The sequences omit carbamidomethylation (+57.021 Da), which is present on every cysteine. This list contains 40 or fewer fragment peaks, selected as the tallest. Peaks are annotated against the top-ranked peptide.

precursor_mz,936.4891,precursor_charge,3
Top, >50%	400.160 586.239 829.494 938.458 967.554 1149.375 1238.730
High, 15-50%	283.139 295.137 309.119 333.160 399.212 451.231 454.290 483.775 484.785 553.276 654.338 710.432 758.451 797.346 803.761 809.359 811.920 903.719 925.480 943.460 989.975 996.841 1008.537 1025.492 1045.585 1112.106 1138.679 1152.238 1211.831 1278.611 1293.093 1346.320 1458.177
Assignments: y6 (758.45) | y7 (829.49) | y8²⁺ (483.78) | b3 (400.16) | b4 (586.24) | b18²⁺ (989.98) | b19²⁺ (1025.49) | PNA internal (283.14)
Sequences that fit: {"FDHWPNALAATAFQTGLHAWIVNVK": "90%"}
Error: +4.0 ppm | Cleavages seen: 5 of 24 | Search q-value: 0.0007 | Protein match: B box and SPRY domain-containing protein (Bspry, Q80YW5) | Residues the ladder does not order: F1-H3, P5-L17, W20-K25

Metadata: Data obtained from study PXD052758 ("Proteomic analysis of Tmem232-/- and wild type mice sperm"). Origin (species): Mus musculus. Sample conditions: material: sperm from caudal epididymis; time: 8 weeks old; multiplexed genotypes: Tmem232 knockout and wild type. The sample was digested using trypsin. Acquisition was done on timsTOF Pro. Peaks come from MaxQuant's processed lists, in which most multiply charged fragments are given as 1+.